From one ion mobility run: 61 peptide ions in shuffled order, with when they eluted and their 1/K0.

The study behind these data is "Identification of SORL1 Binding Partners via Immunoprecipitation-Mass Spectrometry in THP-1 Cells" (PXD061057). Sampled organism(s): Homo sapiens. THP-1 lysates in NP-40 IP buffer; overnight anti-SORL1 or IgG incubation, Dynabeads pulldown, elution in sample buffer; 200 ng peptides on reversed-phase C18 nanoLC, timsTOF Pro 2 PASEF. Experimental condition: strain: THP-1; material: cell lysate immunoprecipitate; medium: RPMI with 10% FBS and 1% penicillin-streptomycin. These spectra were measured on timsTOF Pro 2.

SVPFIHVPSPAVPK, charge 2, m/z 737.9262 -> 1/K0 1.003, RT 47.2 min
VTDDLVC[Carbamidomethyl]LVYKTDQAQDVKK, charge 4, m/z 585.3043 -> 1/K0 0.829, RT 45.4 min
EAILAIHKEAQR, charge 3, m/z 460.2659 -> 1/K0 0.762, RT 19.6 min
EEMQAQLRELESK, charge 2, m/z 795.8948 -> 1/K0 1.021, RT 34.7 min
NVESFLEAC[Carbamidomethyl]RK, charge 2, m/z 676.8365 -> 1/K0 0.976, RT 33.9 min
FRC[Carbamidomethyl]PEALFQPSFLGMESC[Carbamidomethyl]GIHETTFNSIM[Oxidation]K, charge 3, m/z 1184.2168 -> 1/K0 1.140, RT 61.5 min
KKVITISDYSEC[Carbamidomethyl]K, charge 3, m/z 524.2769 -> 1/K0 0.778, RT 21.6 min
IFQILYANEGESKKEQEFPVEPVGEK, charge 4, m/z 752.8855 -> 1/K0 0.948, RT 50.9 min
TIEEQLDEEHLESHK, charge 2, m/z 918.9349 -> 1/K0 1.107, RT 29.1 min
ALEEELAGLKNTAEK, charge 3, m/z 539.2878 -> 1/K0 0.831, RT 39.4 min
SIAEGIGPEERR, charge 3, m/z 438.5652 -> 1/K0 0.750, RT 22.2 min
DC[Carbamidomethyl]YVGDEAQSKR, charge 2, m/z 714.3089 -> 1/K0 0.966, RT 19.5 min
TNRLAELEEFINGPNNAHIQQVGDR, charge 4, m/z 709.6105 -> 1/K0 0.894, RT 53.0 min
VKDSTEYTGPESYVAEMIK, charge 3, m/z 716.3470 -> 1/K0 0.888, RT 52.7 min
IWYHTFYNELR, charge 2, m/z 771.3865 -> 1/K0 1.010, RT 45.7 min
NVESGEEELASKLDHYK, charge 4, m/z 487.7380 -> 1/K0 0.760, RT 38.8 min
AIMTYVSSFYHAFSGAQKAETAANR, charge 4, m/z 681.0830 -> 1/K0 0.886, RT 58.5 min
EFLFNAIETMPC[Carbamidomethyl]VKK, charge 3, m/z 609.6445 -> 1/K0 0.876, RT 56.8 min
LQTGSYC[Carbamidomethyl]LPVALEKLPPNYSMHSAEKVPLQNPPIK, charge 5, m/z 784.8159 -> 1/K0 0.986, RT 54.8 min
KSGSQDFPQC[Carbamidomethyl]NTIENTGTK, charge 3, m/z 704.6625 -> 1/K0 0.837, RT 25.5 min
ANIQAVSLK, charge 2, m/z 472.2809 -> 1/K0 0.801, RT 27.3 min
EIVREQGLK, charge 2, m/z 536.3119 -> 1/K0 0.836, RT 16.8 min
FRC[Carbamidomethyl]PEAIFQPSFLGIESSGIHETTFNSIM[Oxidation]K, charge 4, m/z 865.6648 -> 1/K0 1.015, RT 62.5 min
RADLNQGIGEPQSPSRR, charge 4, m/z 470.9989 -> 1/K0 0.801, RT 19.9 min
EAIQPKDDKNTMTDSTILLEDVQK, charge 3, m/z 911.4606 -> 1/K0 0.994, RT 44.5 min
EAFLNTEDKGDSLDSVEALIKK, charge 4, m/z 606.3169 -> 1/K0 0.883, RT 53.8 min
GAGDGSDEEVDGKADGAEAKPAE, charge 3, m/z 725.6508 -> 1/K0 0.835, RT 20.6 min
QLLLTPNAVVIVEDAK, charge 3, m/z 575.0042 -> 1/K0 0.868, RT 61.7 min
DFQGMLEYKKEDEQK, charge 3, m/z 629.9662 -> 1/K0 0.856, RT 33.0 min
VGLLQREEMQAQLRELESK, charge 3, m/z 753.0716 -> 1/K0 0.966, RT 45.9 min
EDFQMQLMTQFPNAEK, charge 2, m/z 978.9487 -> 1/K0 1.123, RT 57.8 min
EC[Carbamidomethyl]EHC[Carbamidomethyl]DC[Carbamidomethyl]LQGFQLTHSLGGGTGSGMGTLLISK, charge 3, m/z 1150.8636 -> 1/K0 1.109, RT 56.3 min
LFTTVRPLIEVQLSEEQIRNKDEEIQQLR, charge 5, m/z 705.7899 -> 1/K0 0.935, RT 57.1 min
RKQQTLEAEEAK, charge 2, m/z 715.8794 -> 1/K0 0.969, RT 3.0 min
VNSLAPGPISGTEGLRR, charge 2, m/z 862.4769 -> 1/K0 1.074, RT 34.6 min
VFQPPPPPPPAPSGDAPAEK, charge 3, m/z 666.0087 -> 1/K0 0.889, RT 37.5 min
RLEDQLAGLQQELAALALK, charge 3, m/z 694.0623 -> 1/K0 0.940, RT 66.8 min
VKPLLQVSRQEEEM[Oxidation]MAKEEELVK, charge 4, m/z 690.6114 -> 1/K0 0.952, RT 44.8 min
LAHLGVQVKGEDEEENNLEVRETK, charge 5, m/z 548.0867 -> 1/K0 0.838, RT 32.3 min
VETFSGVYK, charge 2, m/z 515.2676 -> 1/K0 0.822, RT 30.0 min
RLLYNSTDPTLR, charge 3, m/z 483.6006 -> 1/K0 0.779, RT 30.8 min
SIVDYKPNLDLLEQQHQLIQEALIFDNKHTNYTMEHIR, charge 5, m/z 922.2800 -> 1/K0 1.055, RT 63.7 min
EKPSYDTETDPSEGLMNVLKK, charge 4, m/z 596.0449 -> 1/K0 0.839, RT 45.1 min
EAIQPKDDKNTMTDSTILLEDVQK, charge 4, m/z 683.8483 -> 1/K0 0.918, RT 44.5 min
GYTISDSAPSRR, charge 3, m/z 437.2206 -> 1/K0 0.736, RT 19.3 min
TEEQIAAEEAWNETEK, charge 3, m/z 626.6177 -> 1/K0 0.882, RT 40.8 min
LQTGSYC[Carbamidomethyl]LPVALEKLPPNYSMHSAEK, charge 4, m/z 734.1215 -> 1/K0 0.940, RT 51.5 min
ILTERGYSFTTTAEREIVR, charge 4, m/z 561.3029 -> 1/K0 0.845, RT 42.3 min
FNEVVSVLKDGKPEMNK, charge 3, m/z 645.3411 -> 1/K0 0.880, RT 37.1 min
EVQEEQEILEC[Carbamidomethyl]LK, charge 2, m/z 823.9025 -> 1/K0 1.056, RT 49.8 min
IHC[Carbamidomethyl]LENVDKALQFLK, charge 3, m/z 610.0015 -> 1/K0 0.886, RT 50.1 min
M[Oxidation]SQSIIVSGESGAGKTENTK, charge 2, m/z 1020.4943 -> 1/K0 1.216, RT 21.8 min
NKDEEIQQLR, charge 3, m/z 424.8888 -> 1/K0 0.747, RT 18.3 min
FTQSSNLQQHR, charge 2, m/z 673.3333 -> 1/K0 0.957, RT 13.3 min
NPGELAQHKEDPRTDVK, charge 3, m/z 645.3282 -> 1/K0 0.861, RT 17.1 min
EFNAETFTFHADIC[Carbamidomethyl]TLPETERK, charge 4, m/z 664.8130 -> 1/K0 0.905, RT 52.4 min
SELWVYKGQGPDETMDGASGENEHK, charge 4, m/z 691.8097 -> 1/K0 0.899, RT 37.8 min
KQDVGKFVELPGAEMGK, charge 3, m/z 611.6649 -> 1/K0 0.885, RT 38.3 min
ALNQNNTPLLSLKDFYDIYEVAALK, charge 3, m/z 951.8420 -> 1/K0 1.027, RT 67.5 min
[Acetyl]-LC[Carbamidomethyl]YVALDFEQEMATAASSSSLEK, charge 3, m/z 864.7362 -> 1/K0 1.051, RT 68.6 min
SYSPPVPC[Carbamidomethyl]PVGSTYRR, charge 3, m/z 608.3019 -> 1/K0 0.807, RT 34.1 min